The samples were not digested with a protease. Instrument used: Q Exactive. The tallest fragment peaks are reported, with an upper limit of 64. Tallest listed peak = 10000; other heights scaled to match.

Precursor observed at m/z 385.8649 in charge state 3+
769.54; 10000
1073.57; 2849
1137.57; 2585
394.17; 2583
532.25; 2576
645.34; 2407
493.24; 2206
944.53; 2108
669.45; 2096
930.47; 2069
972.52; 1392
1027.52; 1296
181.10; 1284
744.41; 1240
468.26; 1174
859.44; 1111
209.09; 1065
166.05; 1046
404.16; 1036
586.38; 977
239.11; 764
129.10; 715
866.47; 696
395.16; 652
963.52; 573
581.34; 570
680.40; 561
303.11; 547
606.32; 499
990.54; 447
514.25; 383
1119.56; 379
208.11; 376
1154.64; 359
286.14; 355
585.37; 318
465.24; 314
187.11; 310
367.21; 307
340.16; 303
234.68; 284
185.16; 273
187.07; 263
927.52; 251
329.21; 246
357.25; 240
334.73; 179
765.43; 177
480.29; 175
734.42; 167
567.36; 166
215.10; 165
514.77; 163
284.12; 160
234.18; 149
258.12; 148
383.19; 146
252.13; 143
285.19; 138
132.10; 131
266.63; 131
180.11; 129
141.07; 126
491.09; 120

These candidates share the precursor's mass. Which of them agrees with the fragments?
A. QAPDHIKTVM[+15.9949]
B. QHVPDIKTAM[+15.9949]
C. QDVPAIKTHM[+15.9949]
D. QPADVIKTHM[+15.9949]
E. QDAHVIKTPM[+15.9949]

Best fit: D

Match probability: 0.99
Annotated peaks:
y1: 166.05
internal AD: 187.07
internal DV-CO: 187.11
b2-H2O: 208.11
b2-NH3: 209.09
internal DV: 215.10
y2-CH4SO: 239.11
y4-NH3^2+: 258.12
y4^2+: 266.63
internal PAD: 284.12
internal ADV: 286.14
y2: 303.11
y3-CH4SO: 340.16
internal KTH: 367.21
internal PADV: 383.19
b4-H2O: 394.17
y3: 404.16
y4-CH4SO: 468.26
internal IKTH: 480.29
b5-H2O: 493.24
y4-H2O: 514.25
y4: 532.25
y5-CH4SO: 581.34
b6-H2O: 606.32
y5: 645.34
y6-CH4SO: 680.40
b7-H2O: 734.42
y6: 744.41
y7: 859.44
y8-CH4SO: 866.47
y8: 930.47
y9-CH4SO: 963.52
b9-H2O: 972.52
b9: 990.54
y9: 1027.52